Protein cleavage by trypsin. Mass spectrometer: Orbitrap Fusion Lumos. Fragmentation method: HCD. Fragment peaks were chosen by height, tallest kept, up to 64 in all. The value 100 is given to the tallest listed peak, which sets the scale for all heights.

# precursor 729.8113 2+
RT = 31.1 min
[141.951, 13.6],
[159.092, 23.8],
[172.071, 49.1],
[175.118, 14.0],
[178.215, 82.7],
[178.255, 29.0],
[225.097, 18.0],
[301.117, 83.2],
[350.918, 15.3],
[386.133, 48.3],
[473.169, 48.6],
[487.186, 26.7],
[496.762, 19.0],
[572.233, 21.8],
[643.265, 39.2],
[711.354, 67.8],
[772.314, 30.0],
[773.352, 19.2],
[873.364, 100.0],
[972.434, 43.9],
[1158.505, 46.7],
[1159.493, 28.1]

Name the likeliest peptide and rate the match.
NGEWVTEAVSHDD, probability 0.99

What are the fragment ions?
m/z 159.092: W immonium
m/z 172.071: b2
m/z 301.117: b3
m/z 386.133: y3
m/z 473.169: y4
m/z 487.186: b4
m/z 572.233: y5
m/z 643.265: y6
m/z 772.314: y7
m/z 873.364: y8
m/z 972.434: y9
m/z 1158.505: y10

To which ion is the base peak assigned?
m/z: 873.364 | Ion: y8 | Description: the last 8 residues (TEAVSHDD), charge 1+

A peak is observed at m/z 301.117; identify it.
The ion b3 gives the peak at m/z 301.117; it corresponds to the first 3 residues (NGE), charge 1+.

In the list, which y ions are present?
y3, y4, y5, y6, y7, y8, y9 and y10.

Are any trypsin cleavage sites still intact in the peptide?
Zero missed sites.